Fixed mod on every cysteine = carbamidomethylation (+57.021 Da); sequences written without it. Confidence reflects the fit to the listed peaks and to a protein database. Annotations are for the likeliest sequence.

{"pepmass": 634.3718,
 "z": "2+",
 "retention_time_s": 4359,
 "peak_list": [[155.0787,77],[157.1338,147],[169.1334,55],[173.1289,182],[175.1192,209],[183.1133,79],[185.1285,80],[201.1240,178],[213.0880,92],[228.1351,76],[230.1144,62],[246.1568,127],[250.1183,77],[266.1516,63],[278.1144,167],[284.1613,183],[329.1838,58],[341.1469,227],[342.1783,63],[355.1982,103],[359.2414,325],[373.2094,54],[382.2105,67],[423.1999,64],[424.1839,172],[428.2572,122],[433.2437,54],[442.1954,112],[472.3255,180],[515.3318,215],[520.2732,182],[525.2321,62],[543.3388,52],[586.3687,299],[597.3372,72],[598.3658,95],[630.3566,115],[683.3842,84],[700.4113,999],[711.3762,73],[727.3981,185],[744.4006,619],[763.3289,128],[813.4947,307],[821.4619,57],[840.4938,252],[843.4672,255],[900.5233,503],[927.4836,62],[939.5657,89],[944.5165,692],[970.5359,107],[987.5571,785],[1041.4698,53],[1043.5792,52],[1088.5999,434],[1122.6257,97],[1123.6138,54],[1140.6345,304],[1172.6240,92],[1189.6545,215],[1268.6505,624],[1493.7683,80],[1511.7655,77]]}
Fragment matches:
ion	m/z
y1 +R	175.1192
y6	598.3658
y7 +E	727.3981
y9 +VL	939.5657
b2 +LS	201.1240
b3 +Q	329.1838
b4 +V	428.2572
b8	840.4938
y7-H2O 2+	355.1982
b2-H2O	183.1133
a2	173.1289
Candidates, best first: {"LSQVLEAVPGVR": "very likely"}
Modifications: none | Molecular formula: C56H98N16O17 | Residues whose order the peaks leave open: L1-S2, A7-V8, P9-V11
Another precursor seems to contribute: ISTAPDQTTSSINNIIAR (3+), giving y2 246.1568, y3 359.2414, b4 373.2094, y4 472.3255, y5 586.3687, y6 700.4113, y7 813.4947, y8 900.5233, y9 987.5571, y11 1189.6545

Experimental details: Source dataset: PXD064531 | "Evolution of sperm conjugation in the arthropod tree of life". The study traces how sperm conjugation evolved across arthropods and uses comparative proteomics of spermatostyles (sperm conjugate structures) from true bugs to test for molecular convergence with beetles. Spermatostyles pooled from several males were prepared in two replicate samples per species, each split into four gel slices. The sample: organism: Cuerna striata; material: spermatostyles (pooled from several males); extract: SDS-PAGE gel slice, in-gel tryptic digest; fraction: gel slice 3. Protease: trypsin. The peptides were measured on Orbitrap Fusion Lumos.